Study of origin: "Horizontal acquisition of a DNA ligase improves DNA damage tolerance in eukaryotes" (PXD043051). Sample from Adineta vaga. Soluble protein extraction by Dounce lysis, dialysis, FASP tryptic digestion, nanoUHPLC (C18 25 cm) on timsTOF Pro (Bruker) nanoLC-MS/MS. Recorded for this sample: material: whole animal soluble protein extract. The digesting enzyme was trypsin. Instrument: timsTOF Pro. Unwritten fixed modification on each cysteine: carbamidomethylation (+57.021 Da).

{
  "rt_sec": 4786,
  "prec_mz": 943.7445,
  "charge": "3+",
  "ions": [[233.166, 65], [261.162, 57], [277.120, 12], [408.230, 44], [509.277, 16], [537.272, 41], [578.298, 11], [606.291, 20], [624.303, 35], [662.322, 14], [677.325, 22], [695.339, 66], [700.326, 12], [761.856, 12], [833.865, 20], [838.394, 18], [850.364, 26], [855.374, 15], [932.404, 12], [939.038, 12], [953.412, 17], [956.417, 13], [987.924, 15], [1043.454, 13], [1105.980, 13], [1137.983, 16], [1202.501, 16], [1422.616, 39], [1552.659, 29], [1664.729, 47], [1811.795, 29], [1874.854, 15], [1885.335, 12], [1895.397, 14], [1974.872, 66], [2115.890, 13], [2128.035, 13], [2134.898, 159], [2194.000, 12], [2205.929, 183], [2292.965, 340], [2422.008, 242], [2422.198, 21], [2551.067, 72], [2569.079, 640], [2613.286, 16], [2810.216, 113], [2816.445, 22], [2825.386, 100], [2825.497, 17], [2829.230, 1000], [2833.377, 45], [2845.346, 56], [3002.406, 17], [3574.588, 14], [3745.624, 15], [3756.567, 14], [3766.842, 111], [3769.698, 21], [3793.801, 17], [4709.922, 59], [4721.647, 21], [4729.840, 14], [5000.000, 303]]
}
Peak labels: y8 (956.417) | y9 (1043.454) | y12 (1422.616) | y14 (1664.729) | y15 (1811.795) | y16 (1974.872) | y16^2+ (987.924) | y17 (2134.898) | y18 (2205.929) | y19 (2292.965) | y20 (2422.008) | y21 (2569.079) | b2 (261.162) | b3 (408.230) | b4 (537.272) | b5 (624.303) | b6 (695.339) | b7 (855.374) | y19-H2O^2+ (1137.983) | y20-H2O^2+ (1202.501) | y21-H2O (2551.067) | b5-H2O (606.291) | b6-H2O (677.325) | a2 (233.166) | a4 (509.277) | precursor (2829.230) | internal-FE (277.120)
Assignment: FLFESACYFLEHNQSNSGYDLCK (0.99)
PTMs: only the fixed ones
Elemental formula: C126H177N31O40S2
Precursor error: -3.3 ppm
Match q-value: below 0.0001
Measured neutral mass: 2828.212 Da
Residues the ladder does not order: F1-L2, L10-E11, H12-Q14, N16-K23